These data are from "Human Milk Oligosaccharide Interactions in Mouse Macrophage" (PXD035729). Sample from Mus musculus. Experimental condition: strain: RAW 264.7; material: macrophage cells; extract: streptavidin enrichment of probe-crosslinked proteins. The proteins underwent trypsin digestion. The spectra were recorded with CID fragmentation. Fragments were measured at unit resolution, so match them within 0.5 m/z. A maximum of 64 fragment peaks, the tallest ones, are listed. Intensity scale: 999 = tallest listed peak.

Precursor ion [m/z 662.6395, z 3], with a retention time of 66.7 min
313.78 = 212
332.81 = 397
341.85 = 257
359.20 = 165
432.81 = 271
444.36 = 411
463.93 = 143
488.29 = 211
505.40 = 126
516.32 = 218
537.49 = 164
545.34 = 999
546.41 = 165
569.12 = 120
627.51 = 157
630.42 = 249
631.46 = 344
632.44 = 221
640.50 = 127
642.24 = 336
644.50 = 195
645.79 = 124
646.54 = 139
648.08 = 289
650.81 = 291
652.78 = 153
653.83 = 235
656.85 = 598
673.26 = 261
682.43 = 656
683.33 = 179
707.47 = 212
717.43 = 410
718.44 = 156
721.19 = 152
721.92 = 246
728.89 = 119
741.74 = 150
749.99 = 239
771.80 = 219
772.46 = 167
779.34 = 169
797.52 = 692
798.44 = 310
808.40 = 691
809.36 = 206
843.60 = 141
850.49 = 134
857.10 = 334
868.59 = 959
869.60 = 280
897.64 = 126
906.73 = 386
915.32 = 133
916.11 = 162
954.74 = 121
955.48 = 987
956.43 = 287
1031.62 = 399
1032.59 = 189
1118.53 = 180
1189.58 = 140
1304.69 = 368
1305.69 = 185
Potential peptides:
* (+229.16)-EEC(+57.02)C(+57.02)FYADHTGLVR (uncertain)
* (+229.16)-EEC(+57.02)C(+57.02)FYADHTGIVR (uncertain)
Leucine and isoleucine cannot be told apart here.
Precursor neutral mass: 1984.897 Da
Assigned peaks under the best match:
y4	444.36
y5	545.34
y6	682.43
y6(2+)	341.85
y7	797.52
y8	868.59
y9	1031.62
y9(2+)	516.32
y12(2+)	749.99
b1	359.20
b2	488.29
b4	808.40
b5	955.48
b6	1118.53
b7	1189.58
b8	1304.69
b8(2+)	652.78
b10(2+)	771.80
b12(2+)	857.10
b13(2+)	906.73
y8-H2O	850.49
b3-H2O	630.42
b13-H2O(2+)	897.64
parent-H2O(3+)	656.85
y5 M+1	546.41
y6 M+1	683.33
y7 M+1	798.44
b4 M+1	809.36
y8 M+1	869.60
b5 M+1	956.43
y9 M+1	1032.59
b8 M+1	1305.69